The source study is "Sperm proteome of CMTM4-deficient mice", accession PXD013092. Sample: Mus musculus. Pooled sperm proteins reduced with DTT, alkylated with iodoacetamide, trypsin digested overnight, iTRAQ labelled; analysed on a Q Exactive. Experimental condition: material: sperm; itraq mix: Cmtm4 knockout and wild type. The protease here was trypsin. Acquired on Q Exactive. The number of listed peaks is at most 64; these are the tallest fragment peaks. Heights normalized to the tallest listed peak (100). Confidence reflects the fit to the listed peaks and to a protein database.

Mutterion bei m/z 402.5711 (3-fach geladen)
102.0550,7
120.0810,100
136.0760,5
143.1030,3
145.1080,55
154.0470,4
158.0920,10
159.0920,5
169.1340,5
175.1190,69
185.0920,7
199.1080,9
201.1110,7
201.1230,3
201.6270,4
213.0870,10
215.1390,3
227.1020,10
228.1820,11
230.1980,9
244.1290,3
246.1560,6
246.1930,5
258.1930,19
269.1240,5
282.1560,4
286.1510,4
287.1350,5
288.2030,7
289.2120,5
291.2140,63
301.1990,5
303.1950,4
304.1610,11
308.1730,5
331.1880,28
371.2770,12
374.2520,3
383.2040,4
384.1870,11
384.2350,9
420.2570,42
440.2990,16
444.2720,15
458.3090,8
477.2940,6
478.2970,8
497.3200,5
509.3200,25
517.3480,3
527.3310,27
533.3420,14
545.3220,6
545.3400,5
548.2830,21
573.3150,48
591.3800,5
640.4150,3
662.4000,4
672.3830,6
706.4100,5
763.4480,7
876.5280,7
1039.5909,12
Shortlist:
1. (itraq4)-ILSSIFPER - very high, 99%
Precursor error: -1.9 ppm | Bond coverage: 8 of 8 | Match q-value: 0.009 | Protein match: Speriolin (Spatc1, Q148B6) | Location: 346-354 | Organism: Mus musculus | Observed mass: 1204.691 Da
Assigned peaks:
175.1190: y1
304.1610: y2
201.1110: y3++
548.2830: y4
331.1880: y5++
258.1930: b1
371.2770: b2
458.3090: b3
545.3400: b4
158.0920: y1-NH3
286.1510: y2-H2O
287.1350: y2-NH3
383.2040: y3-H2O
384.1870: y3-NH3
440.2990: b3-H2O
527.3310: b4-H2O
640.4150: b5-H2O
230.1980: a1
517.3480: a4
199.1080: internal PE-CO
201.1230: internal LS
227.1020: internal PE
102.0550: imm. E
120.0810: imm. F
145.1080: cleaved tag